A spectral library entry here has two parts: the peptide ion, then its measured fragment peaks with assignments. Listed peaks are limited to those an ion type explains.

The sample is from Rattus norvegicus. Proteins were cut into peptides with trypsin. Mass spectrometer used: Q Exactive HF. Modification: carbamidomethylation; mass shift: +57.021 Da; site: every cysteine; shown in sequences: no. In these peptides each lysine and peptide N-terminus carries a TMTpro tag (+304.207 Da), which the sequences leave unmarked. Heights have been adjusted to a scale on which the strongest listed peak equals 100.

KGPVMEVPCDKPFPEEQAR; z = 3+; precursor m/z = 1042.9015
175.119	4	y1+
305.214	6	tag ion
374.214	3	y3+
503.257	3	y4+
729.352	8	y6+
737.516	10	b1+
794.537	4	b2+
861.458	2	b10++
876.421	2	y7+
962.663	3	a4+
973.473	17	y8+
990.658	6	b4+
1121.703	5	b5+
1222.747	4	a6+
1250.743	27	b6+
1321.814	5	a7+
1349.809	24	b7+
1405.775	36	y9+
1520.806	2	y10+
1721.921	7	b10+
1760.864	2	y12-NH3+
1777.884	41	y12+
1876.953	7	y13+
2126.228	2	a11+
2137.033	3	y15+
2154.223	6	b11+
2390.178	4	y18+
2398.341	3	b13+
3126.687	100	precursor+
P(correct): 99%

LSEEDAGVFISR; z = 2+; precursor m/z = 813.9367
120.081	4	immonium F
175.119	6	y1+
245.124	2	y2-NH3+
262.151	2	y2+
305.214	4	tag ion
375.235	1	y3+
390.303	3	a1+
418.298	7	b1+
505.330	2	b2+
522.303	2	y4+
634.373	2	b3+
678.393	3	y6+
749.430	37	y7+
763.415	2	b4+
864.456	6	y8+
878.441	10	b5+
949.480	2	b6+
993.500	6	y9+
1006.501	13	b7+
1077.576	1	a8+
1105.569	8	b8+
1122.543	3	y10+
1191.566	1	y11-H2O+
1209.574	15	y11+
1252.638	4	b9+
1626.864	100	precursor+
P(correct): 99%

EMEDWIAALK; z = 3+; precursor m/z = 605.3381
115.086	2	internal AA-CO
143.081	1	internal AA
157.133	3	internal IA-CO
159.091	48	immonium W
185.128	3	internal IA
274.118	2	internal DW-CO
302.113	2	internal DW
305.214	5	tag ion
434.256	6	b1+
451.319	45	y1+
564.403	27	y2+
565.297	7	b2+
635.441	19	y3+
666.344	1	a3+
694.339	13	b3+
706.478	27	y4+
791.357	2	b4-H2O+
809.366	100	b4+
819.562	2	y5+
967.451	17	a5+
977.435	2	b5-H2O+
995.445	60	b5+
1108.529	4	b6+
1179.568	2	b7+
P(correct): 99%

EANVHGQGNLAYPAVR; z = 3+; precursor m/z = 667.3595
110.071	100	immonium H
136.076	3	immonium Y
169.097	4	internal PA
175.119	17	y1+
186.087	3	internal AN
195.088	6	internal HG
305.214	4	tag ion
425.251	12	y4-NH3+
434.257	8	b1+
442.277	22	y4+
505.295	10	b2+
588.314	3	y5-NH3+
591.343	5	a3+
605.341	14	y5+
606.306	14	b9++
619.337	71	b3+
676.378	26	y6+
690.411	23	a4+
718.406	75	b4+
789.462	14	y7+
827.469	8	a5+
855.465	20	b5+
903.506	13	y8+
912.486	13	b6+
960.527	43	y9+
1012.549	4	a7+
1040.545	9	b7+
1071.560	6	y10-NH3+
1088.585	22	y10+
1097.566	6	b8+
1128.582	14	y11-NH3+
1145.607	100	y11+
1194.581	3	b9-NH3+
1265.640	7	y12-NH3+
1282.666	40	y12+
1296.696	5	a10+
1324.693	14	b10+
1378.707	3	b11-NH3+
1381.738	3	y13+
1395.733	12	b11+
1495.777	3	y14+
1558.793	6	b12+
1566.815	4	y15+
P(correct): 99%